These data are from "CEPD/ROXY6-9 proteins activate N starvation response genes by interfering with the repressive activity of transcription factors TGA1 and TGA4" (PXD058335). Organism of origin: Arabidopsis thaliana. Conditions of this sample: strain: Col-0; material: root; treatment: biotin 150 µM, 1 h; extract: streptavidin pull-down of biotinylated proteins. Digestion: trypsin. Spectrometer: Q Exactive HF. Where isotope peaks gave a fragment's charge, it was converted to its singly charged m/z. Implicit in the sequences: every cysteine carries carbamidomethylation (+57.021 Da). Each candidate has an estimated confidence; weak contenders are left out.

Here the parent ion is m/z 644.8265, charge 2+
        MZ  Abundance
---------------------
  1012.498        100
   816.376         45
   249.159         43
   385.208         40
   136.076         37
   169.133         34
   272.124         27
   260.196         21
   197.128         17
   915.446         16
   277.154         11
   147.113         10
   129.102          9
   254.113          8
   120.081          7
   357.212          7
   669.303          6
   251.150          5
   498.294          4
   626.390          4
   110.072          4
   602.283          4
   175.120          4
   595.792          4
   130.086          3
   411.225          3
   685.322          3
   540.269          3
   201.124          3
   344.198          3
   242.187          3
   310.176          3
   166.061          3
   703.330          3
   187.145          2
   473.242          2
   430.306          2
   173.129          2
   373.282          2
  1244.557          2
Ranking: {"YLPVFEETYK": "99%"}
Mods: none | Calculated mass: 1287.6387 Da | Mass error: -0.2 ppm | Bonds covered: 8 of 9 | Measured neutral mass: 1287.638 Da
Annotation:
* 120.081 = imm F
* 129.102 = y1-H2O
* 130.086 = y1-NH3
* 136.076 = imm Y
* 147.113 = y1
* 169.133 = internal-PV-CO
* 197.128 = internal-PV
* 249.159 = a2
* 277.154 = b2
* 310.176 = y2
* 344.198 = internal-PVF
* 411.225 = y3
* 473.242 = internal-PVFE
* 540.269 = y4
* 602.283 = internal-PVFEE
* 669.303 = y5
* 703.330 = internal-PVFEET
* 816.376 = y6
* 915.446 = y7
* 1012.498 = y8